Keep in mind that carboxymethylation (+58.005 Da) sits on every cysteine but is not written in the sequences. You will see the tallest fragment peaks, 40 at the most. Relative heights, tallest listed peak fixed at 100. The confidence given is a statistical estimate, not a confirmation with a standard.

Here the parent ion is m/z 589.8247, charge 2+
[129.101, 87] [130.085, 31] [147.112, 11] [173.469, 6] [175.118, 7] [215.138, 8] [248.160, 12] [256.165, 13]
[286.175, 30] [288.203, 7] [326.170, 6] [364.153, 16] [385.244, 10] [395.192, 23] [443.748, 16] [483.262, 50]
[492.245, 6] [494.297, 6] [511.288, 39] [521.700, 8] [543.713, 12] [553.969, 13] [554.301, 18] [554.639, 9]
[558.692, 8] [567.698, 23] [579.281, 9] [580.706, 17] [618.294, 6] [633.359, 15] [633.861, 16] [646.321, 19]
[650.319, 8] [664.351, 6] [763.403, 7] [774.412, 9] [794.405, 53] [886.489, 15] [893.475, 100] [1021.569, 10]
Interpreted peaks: nothing assigned
Top candidate: not identified
Measured neutral mass: 1177.635 Da

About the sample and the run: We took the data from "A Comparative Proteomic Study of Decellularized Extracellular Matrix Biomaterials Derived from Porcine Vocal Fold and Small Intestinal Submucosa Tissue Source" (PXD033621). The sample material stems from Sus scrofa. Recorded for this sample: material: vocal fold; treatment: native (not decellularized). The peptides come from proteins digested with trypsin. Recorded on Orbitrap Fusion.